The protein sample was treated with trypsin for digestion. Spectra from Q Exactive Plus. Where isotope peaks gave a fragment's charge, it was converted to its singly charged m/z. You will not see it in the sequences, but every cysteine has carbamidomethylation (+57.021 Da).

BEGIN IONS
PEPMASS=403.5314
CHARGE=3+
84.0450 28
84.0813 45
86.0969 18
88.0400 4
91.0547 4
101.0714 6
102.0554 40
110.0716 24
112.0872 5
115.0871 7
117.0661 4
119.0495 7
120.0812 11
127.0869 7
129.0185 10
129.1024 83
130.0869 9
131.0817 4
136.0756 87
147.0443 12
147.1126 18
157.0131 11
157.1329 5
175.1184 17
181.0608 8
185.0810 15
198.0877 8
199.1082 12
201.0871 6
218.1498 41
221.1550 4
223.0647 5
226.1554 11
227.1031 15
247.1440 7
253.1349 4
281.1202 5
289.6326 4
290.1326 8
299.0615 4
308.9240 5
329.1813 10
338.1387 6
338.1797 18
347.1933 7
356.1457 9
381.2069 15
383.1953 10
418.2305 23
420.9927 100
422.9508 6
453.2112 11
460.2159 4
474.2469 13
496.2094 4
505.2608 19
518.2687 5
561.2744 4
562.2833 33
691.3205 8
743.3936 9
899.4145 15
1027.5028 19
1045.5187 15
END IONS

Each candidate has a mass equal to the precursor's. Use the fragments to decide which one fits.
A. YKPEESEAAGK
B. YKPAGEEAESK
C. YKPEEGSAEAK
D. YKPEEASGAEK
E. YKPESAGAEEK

Answer C: YKPEEGSAEAK. Compare the matched b and y ions: 5 for A, 2 for B, 9 for C, 6 for D and 4 for E.

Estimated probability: 99%
Ion assignments:
136.0756: Y immonium
129.1024: y1-H2O
84.0813: K-NH3 immonium
218.1498: y2
102.0554: E immonium
562.2833: y6
84.0450: E-H2O immonium
418.2305: y4
1027.5028: y10-H2O
505.2608: y5
147.1126: y1
899.4145: y9-H2O
1045.5187: y10
329.1813: y3-H2O
356.1457: int(PEE)
130.0869: y1-NH3
691.3205: y7
347.1933: y3
253.1349: y5²⁺